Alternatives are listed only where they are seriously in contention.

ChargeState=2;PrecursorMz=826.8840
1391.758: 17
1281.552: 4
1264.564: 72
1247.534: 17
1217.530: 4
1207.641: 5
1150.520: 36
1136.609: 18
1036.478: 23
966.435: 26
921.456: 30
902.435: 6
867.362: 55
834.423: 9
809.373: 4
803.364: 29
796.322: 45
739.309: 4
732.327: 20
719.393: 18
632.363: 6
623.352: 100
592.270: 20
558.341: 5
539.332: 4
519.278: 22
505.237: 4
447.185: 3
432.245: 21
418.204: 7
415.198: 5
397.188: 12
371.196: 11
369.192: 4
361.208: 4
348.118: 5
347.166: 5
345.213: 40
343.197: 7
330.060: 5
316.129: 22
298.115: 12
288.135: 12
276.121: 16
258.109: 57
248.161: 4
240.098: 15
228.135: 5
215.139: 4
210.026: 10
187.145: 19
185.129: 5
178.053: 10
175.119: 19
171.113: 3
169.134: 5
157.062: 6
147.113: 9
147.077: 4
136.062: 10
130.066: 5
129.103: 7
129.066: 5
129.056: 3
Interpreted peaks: 147.113 (y(1)), 248.161 (y(2)), 345.213 (y(3)), 432.245 (y(4)), 519.278 (y(5)), 632.363 (y(6)), 719.393 (y(7)), 834.423 (y(8)), 921.456 (y(9)), 1036.478 (y(10)), 1150.520 (y(11)), 1264.564 (y(12)), 276.121 (b(3)), 732.327 (b(7)), 129.103 (y(1)-H2O), 1247.534 (y(12)-NH3), 157.062 (b(2)-H2O), 258.109 (b(3)-H2O), 371.196 (b(4)-H2O), 147.077 (a(2)), 187.145 (int(TI-CO)), 215.139 (int(TI)), 228.135 (int(IN))
Candidate: SSTINNDSDSLSSPTK
ID confidence: near certain
PTMs: none
Precursor error: -0.1 ppm
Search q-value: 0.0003
Protein match: Protein SSD1 (SSD1, P24276)
Location: 480-495
Protein's organism: Saccharomyces cerevisiae
Precursor neutral mass: 1651.753 Da

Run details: The study's record names Chlamydomonas reinhardtii and Saccharomyces cerevisiae. Digested with trypsin. MS used: Q Exactive HF. Fragment m/z values are singly charged equivalents where a charge could be assigned, and as recorded otherwise.